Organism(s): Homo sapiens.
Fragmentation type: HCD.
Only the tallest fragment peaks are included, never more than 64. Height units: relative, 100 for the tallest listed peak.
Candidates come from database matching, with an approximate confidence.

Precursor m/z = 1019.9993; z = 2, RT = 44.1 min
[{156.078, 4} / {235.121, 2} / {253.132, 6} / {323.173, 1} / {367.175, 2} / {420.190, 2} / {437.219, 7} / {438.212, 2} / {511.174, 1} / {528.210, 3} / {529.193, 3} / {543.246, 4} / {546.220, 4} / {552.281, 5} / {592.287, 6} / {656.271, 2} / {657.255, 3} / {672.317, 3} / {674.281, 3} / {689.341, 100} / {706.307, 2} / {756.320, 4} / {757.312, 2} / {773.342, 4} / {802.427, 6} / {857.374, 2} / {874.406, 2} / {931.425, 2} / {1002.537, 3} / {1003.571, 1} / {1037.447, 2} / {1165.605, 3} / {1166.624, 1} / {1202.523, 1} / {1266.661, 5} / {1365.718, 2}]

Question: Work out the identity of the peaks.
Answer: {"156.08": "y1", "253.13": "y2", "367.18": "y3", "592.29": "y5", "689.34": "y6", "802.43": "y7", "1002.54": "y9", "1165.61": "y10", "1266.66": "y11", "1365.72": "y12", "546.22": "b6", "674.28": "b7", "773.34": "b8", "874.41": "b9", "1037.45": "b10", "235.12": "y2-H2O", "672.32": "y6-NH3", "528.21": "b6-H2O", "529.19": "b6-NH3", "656.27": "b7-H2O", "657.26": "b7-NH3", "756.32": "b8-NH3", "857.37": "b9-NH3", "323.17": "int(PPQ)", "437.22": "int(PPQN)"}

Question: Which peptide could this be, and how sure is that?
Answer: DSGTNAQVTYSLLPPQNPH
Estimated probability: 99%

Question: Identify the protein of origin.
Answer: Protocadherin beta-5 (PCDHB5, Q9Y5E4), residues 478 to 496.

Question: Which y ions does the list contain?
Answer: y1, y2, y3, y5, y6, y7, y9, y10, y11 and y12.

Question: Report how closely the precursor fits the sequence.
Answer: theoretical_mz=1019.9951; error=+4.1 ppm.

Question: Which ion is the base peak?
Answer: Assignment for m/z 689.341: y6, i.e. the last 6 residues (PPQNPH), charge 1+.